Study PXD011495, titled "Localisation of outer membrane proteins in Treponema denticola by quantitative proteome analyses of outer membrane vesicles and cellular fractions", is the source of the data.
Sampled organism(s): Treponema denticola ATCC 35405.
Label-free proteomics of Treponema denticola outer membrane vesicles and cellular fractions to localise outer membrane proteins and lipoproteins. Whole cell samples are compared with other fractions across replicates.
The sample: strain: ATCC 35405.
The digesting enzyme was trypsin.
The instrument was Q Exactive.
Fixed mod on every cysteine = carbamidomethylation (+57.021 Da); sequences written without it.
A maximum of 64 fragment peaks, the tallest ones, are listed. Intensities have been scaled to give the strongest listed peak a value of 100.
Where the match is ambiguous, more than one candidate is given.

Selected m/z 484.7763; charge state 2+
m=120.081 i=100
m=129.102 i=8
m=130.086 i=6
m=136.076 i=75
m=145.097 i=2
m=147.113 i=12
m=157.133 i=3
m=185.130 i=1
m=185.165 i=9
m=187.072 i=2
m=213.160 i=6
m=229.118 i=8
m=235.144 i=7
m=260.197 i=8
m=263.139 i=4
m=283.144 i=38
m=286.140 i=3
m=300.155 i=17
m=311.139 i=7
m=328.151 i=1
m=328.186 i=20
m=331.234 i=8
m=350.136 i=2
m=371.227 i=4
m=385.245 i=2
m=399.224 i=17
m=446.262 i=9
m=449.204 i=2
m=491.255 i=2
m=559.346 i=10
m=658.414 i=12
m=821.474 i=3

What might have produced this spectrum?
FYVIDAIK
Posterior probability: 99%

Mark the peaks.
- y1, 147.113
- y2, 260.197
- y3, 331.234
- y4, 446.262
- y5, 559.346
- y6, 658.414
- y7, 821.474
- b2, 311.139
- y1-H2O, 129.102
- y1-NH3, 130.086
- a2, 283.144
- internal-AI-CO, 157.133
- internal-AI, 185.130
- internal-VI-CO, 185.165
- internal-DA, 187.072
- internal-VI, 213.160
- internal-ID, 229.118
- internal-YV-CO, 235.144
- internal-YV, 263.139
- internal-IDA, 300.155
- internal-VID, 328.186
- internal-VIDA, 399.224
- imm. F, 120.081
- imm. Y, 136.076